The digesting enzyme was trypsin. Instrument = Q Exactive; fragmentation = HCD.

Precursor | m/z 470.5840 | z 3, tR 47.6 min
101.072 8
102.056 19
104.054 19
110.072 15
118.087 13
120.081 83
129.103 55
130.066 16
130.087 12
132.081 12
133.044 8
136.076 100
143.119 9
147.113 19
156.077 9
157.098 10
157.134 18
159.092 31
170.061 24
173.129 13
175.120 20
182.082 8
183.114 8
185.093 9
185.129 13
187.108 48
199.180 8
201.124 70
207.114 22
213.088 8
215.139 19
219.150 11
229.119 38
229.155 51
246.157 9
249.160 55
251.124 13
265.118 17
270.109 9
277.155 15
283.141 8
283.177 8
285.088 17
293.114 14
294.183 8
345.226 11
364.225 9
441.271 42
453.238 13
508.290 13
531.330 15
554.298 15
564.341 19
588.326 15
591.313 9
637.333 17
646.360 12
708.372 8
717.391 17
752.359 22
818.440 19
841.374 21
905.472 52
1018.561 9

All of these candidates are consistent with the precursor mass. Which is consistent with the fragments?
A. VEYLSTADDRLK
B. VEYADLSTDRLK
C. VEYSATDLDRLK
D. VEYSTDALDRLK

A, namely VEYLSTADDRLK.

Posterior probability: 99%
Fragment annotation: 102.056 is imm. E | 129.103 is y1-H2O+ | 130.087 is y1-NH3+ | 136.076 is imm. Y | 147.113 is y1+ | 201.124 is a2+ | 229.119 is b2+ | 453.238 is y8++ | 531.330 is y4+ | 591.313 is y10++ | 646.360 is y5+ | 717.391 is y6+ | 818.440 is y7+ | 905.472 is y8+ | 1018.561 is y9+